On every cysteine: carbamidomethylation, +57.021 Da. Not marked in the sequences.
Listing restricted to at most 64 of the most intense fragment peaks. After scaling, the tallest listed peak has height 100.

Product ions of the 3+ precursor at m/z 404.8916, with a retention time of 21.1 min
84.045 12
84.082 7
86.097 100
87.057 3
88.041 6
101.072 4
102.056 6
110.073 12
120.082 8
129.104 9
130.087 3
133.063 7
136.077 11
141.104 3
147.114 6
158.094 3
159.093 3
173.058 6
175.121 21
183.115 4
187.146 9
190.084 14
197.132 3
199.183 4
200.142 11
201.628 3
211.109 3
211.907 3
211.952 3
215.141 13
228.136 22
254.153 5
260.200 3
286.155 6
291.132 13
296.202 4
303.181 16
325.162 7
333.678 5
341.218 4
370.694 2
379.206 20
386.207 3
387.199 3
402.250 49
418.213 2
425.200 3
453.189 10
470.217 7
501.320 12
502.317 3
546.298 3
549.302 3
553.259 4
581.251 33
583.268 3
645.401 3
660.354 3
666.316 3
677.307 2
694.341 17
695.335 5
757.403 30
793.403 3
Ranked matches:
1. EGFHQLVVQR (55%)
Identified fragments:
84.045 12 E-18 immonium
84.082 7 n/a
86.097 100 L/I immonium
87.057 3 n/a
88.041 6 n/a
101.072 4 Q immonium
102.056 6 a1
110.073 12 H immonium
120.082 8 F immonium
129.104 9 n/a
130.087 3 n/a
133.063 7 n/a
136.077 11 n/a
141.104 3 n/a
147.114 6 n/a
158.094 3 y1-17
159.093 3 n/a
173.058 6 n/a
175.121 21 y1
183.115 4 n/a
187.146 9 n/a
190.084 14 n/a
197.132 3 n/a
199.183 4 n/a
200.142 11 VQ-28 internal
201.628 3 y3^2
211.109 3 n/a
211.907 3 n/a
211.952 3 n/a
215.141 13 n/a
228.136 22 VQ internal
254.153 5 n/a
260.200 3 n/a
286.155 6 y2-17
291.132 13 b5-18^2
296.202 4 n/a
303.181 16 y2
325.162 7 n/a
333.678 5 n/a
341.218 4 n/a
370.694 2 n/a
379.206 20 n/a
386.207 3 n/a
387.199 3 n/a
402.250 49 y3
418.213 2 n/a
425.200 3 n/a
453.189 10 b4-18
470.217 7 GFHQ internal
501.320 12 y4
502.317 3 n/a
546.298 3 n/a
549.302 3 n/a
553.259 4 n/a
581.251 33 b5-18
583.268 3 n/a
645.401 3 n/a
660.354 3 n/a
666.316 3 n/a
677.307 2 n/a
694.341 17 b6-18
695.335 5 n/a
757.403 30 n/a
793.403 3 b7-18

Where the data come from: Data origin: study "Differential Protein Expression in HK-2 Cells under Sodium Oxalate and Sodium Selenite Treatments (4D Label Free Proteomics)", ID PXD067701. The sample under study is from Homo sapiens. Experimental condition: strain: HK-2; material: cells. Proteins were cut into peptides with trypsin. MS2 spectra: HCD, acquired on Q Exactive.